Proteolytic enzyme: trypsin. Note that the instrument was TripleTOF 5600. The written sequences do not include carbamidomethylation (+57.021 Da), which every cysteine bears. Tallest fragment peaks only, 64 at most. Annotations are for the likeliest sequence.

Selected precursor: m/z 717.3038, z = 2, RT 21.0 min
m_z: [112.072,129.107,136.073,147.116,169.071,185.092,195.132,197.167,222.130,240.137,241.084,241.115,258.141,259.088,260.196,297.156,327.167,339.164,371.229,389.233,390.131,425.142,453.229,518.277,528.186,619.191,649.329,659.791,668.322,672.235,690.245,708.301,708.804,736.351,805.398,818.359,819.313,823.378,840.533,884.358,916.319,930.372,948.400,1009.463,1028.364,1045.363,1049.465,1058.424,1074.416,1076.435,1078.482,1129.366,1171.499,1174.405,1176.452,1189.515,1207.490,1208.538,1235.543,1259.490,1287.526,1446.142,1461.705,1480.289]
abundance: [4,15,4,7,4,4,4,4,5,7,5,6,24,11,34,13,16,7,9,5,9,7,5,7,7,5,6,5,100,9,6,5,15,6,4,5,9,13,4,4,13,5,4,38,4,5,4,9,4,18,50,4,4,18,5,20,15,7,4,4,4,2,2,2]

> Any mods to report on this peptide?
Yes, it has phosphorylation on S3.

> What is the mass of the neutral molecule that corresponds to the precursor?
Subtract 1.00728 from the m/z and multiply the result by 2: 1432.593 Da.

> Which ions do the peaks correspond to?
y2 +IK 260.196
y3 +E 389.233
y4 +E 518.277
y5 +M 649.329
y6 +S 736.351
y7 +S 823.378
y8 +W 1009.463
y9 +S(ph) 1176.452
b2 +KE 258.141
b3 +S(ph) 425.142
b7 916.319
b8 +E 1045.363
b9 +E 1174.405
y3-18 371.229
y9-98 1078.482
b2-18 240.137
b2-17 241.115
b3-98 327.167
b7-98 818.359
b9-98 1076.435
b10-98 1189.515
prec-98^2 668.322
prec-18^2 708.301
int. MEE 390.131

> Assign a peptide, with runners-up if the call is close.
KES(ph)WSSMEEIK (0.99)